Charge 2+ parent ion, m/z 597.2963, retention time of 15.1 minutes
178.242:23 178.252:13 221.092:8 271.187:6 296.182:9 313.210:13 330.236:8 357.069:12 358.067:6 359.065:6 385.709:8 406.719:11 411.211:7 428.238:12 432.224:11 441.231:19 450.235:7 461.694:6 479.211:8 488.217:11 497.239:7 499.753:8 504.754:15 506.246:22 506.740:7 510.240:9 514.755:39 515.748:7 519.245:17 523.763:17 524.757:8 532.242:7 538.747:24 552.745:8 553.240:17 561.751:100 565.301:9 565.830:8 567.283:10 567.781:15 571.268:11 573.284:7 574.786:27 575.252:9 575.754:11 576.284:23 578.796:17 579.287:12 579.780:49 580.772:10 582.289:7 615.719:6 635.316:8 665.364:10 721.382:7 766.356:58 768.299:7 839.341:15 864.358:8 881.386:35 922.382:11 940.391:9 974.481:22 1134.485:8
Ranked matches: {"RRDMPRSEF": "near certain"}
Mods: none
Elemental formula: C49H80N18O15S
Calculated mass: 1192.5771 Da
Precursor mass error: +0.8 ppm
Intensity explained: 29%
Cleavages seen: 7 of 8
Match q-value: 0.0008
Source protein: Transport and Golgi organization protein 1 homolog (MIA3, Q5JRA6)
Position in protein: 1696-1704
Order not fixed by the main ion series: P5-R6
Ions assigned:
b2-NH3	296.182
b2	313.210
b6^2	406.719
b3-NH3	411.211
b3	428.238
b7-H2O^2	441.231
b7^2	450.235
b8-NH3^2	506.246
y8-H2O^2	510.240
b8^2	514.755
y8^2	519.245
y5	635.316
y6	766.356
y7-NH3	864.358
y7	881.386

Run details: Sample species: Homo sapiens. Sample conditions: material: CD34-enriched hematopoietic progenitor cells from mobilized blood; clinical group: benign (no hematological malignancy); extract: HLA class I peptides (W6/32 immunoaffinity); method: nano-LC-MS/MS, Orbitrap Fusion Lumos, CID, positive. These peptides were analyzed without prior protease digestion. Which fragmentation method? CID.